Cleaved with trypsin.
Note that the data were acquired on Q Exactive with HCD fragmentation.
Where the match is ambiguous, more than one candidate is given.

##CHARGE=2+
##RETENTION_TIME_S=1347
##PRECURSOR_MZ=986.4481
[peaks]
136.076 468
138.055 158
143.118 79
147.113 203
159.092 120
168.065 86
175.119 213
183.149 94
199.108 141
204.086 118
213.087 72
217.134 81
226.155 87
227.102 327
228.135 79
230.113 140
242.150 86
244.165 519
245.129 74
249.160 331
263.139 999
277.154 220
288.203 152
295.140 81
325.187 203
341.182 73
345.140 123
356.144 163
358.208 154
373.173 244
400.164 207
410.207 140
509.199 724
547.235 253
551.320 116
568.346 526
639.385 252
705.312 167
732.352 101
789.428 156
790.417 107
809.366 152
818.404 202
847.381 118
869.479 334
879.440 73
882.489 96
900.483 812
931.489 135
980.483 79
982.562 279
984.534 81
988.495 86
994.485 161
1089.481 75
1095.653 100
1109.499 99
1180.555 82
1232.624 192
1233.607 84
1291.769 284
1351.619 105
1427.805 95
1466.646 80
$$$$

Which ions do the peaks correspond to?
263.139	y2
410.207	y3
809.366	y6
994.485	y8
1109.499	y9
1180.555	y10
1351.619	y12
1466.646	y13
277.154	b2
245.129	y2-H2O
249.160	a2
345.140	internal TQD
400.164	internal PC[Propionamide]Q
547.235	internal PC[Propionamide]QF
136.076	Y immonium

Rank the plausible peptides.
#1 LYTQDGNADGKPC[Propionamide]QFPF	99%

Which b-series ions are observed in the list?
b2.

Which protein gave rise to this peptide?
Matrix metalloproteinase-9 (MMP9, P14780), residues 276 to 292.

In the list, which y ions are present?
y2, y3, y6, y8, y9, y10, y12 and y13.

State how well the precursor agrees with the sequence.
The m/z should be 986.4489 in theory, so the error is -0.8 ppm.